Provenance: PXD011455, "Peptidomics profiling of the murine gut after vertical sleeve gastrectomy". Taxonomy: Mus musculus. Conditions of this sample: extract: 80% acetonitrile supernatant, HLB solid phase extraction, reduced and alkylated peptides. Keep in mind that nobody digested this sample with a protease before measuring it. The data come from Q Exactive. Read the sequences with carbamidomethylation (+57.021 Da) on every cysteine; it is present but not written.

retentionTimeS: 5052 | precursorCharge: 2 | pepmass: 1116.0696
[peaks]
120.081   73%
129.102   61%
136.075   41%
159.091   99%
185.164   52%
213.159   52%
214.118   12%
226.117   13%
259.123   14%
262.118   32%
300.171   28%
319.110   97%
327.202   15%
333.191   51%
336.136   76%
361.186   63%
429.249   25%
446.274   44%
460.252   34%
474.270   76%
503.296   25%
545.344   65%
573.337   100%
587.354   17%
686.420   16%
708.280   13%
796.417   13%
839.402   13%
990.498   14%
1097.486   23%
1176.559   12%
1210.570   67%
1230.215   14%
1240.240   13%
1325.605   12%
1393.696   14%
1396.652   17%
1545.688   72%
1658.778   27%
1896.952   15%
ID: VIFGGVIGYSGDDINKFLWM
Estimated confidence: fairly confident
Modified residues: none
Calculated mass: 2230.1133 Da
Matched intensity: 65%
From protein: Dolichyl-diphosphooligosaccharide--protein glycosyltransferase subunit STT3B (Stt3b, Q3TDQ1)
Location: 656-675
Observed mass: 2230.125 Da
Labelled peaks:
120.081	imm. F
136.075	imm. Y
159.091	imm. W
185.164	a2
213.159	b2
214.118	int. GGV
262.118	int. FGG
300.171	int. LW
327.202	int. GGVI
336.136	y2
361.186	int. FGGV
446.274	a5
474.270	b5
503.296	int. INKF
545.344	a6
573.337	b6
686.420	b7
1325.605	y11
1393.696	b14
1545.688	y13
1658.778	y14